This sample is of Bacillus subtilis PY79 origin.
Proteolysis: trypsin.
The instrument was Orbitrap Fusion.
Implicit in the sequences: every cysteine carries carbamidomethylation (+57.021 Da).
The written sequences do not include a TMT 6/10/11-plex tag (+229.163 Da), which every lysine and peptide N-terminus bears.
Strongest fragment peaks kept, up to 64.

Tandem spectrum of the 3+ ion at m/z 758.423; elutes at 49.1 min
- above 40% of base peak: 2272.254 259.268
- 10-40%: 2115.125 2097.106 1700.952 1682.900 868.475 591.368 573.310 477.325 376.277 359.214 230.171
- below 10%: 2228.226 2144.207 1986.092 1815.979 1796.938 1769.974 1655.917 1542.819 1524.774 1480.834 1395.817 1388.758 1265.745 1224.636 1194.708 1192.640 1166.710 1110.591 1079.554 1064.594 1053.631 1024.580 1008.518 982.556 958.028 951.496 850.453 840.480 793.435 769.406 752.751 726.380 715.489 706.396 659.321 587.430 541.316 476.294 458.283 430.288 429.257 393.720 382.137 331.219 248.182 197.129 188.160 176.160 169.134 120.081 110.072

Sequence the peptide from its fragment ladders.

A neutral mass of 2272.247 Da follows from the precursor at m/z 758.423 with charge 3+.

y-ion ladder, read starting at the C-terminus, from H2O plus a proton (19.018):
y1 376.277: +357.259 = K(+229.16)
y2 477.325: +101.048 = T
y3 591.368: +114.043 = N
y4 706.396: +115.028 = maybe D
y6 850.453: +144.057 = possibly G + S
y7 951.496: +101.043 = T
y8 1008.518: +57.022 = G
y9 1079.554: +71.036 = A
y10 1192.640: +113.086 = L/I
y12 1388.758: +196.118 = possibly P + V
y(n) 1700.952: +312.194 = maybe R + R
y(n) 1815.979: +115.027 = maybe D
Step from the last y ion to MH+: 457.28 = possibly D + L/I, or E + V, or M + P, after taking off the terminal +229.16

In the b series, reading runs from the N-terminus and begins at a proton (1.007):
b1 359.214: +358.207 = E with the terminal +229.16
b2 458.283: +99.069 = V
b3 573.310: +115.027 = maybe D
b(n) 982.556: +409.246 = residues left unassigned
b(n) 1194.708: +212.152 = possibly L/I + V
b(n) 1265.745: +71.037 = A
b(n) 1480.834: +215.089 = possibly N + T, or Q + S
b(n) 1682.900: +202.066 = possibly A + M, or D + S
b(n) 1796.938: +114.038 = N
Final b -> MH+ less water: 458.31 = possibly K(+229.16) + T

Between the cleavages of b 982.556 and y 1388.758, by the precursor mass: 97.05 = P
Between the cleavages of b 982.556 and y 1192.640, by the precursor mass: 99.07 = V
Between the cleavages of b 1480.834 and y 850.453, by the precursor mass: 57.03 = G
Between the cleavages of b 1480.834 and y 706.396, by the precursor mass: 87.03 = S

Result: EV[115.027][312.194]PVLAGTGS[115.028]NTK, incomplete where a mass is shown. Any L could be I.

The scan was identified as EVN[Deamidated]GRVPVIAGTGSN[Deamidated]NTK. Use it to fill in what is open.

- N[Deamidated]: calculated 115.027, observed 115.027
- GRV: calculated 312.191, observed 312.194
- N[Deamidated]: calculated 115.027, observed 115.028
Whole peptide: calculated 2272.243 Da, measured 2272.247.

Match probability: 0.95
Fragment annotation: 169.13 [internal VP-28], 197.13 [internal VP], 230.17 [whole tag], 331.22 [a1], 359.21 [b1], 376.28 [y1], 393.72 [b5(2+)], 430.29 [a2], 458.28 [b2], 477.33 [y2], 541.32 [b8(2+)], 573.31 [b3], 591.37 [y3], 706.40 [y4], 752.75 [precursor-17(3+)], 769.41 [b5-17], 850.45 [y6], 868.48 [b6-17], 951.50 [y7], 958.03 [y17(2+)], 982.56 [b7], 1008.52 [y8], 1064.59 [b8-17], 1079.55 [y9], 1166.71 [a9], 1192.64 [y10], 1194.71 [b9], 1265.75 [b10], 1388.76 [y12], 1480.83 [b13], 1682.90 [b15], 1700.95 [y15], 1796.94 [b16], 1815.98 [y16]